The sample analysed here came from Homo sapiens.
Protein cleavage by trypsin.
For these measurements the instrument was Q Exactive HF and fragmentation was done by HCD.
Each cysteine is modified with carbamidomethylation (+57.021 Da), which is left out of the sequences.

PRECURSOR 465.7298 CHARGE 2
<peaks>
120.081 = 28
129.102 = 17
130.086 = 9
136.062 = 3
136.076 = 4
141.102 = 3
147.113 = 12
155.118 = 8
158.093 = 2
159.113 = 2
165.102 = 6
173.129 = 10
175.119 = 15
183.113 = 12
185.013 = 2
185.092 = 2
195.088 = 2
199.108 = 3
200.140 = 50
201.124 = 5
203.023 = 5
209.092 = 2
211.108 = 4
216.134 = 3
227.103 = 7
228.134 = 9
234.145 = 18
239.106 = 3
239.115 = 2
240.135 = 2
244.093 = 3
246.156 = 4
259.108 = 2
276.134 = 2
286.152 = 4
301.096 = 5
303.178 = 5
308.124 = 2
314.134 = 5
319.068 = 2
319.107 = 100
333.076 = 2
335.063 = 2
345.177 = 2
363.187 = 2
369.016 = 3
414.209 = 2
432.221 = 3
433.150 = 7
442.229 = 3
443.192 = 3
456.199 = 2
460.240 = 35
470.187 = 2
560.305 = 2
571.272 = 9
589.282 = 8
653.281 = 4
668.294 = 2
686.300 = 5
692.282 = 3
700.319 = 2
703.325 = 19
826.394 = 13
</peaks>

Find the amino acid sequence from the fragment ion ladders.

A neutral mass of 929.445 Da follows from the precursor at m/z 465.7298 with charge 2+.

y ladder, read from the C-terminal end, beginning with water plus a proton (19.018):
y1 147.113: +128.095 = K
y2 234.145: +87.032 = S
y3 363.187: +129.042 = E
y4 460.240: +97.053 = P
y5 589.282: +129.042 = E
y6 703.325: +114.043 = N
The whole peptide (MH+) lies 227.13 above the last y ion, matching a gap, perhaps A + R, or L/I + N, or Q + V

Result: <227.13>NEPESK, incomplete where a mass is shown.

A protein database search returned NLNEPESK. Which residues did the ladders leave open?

The gap of 227.13 is NL, calculated 227.127.
The whole peptide comes to 929.445 Da, against 929.445 measured.

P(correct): 99%
Annotated peaks: 129.102 -> y1-H2O, 130.086 -> y1-NH3, 147.113 -> y1, 200.140 -> a2, 211.108 -> b2-NH3, 216.134 -> y2-H2O, 228.134 -> b2, 234.145 -> y2, 314.134 -> int PES, 345.177 -> y3-H2O, 363.187 -> y3, 442.229 -> y4-H2O, 460.240 -> y4, 470.187 -> int NEPE, 571.272 -> y5-H2O, 589.282 -> y5, 686.300 -> y6-NH3, 703.325 -> y6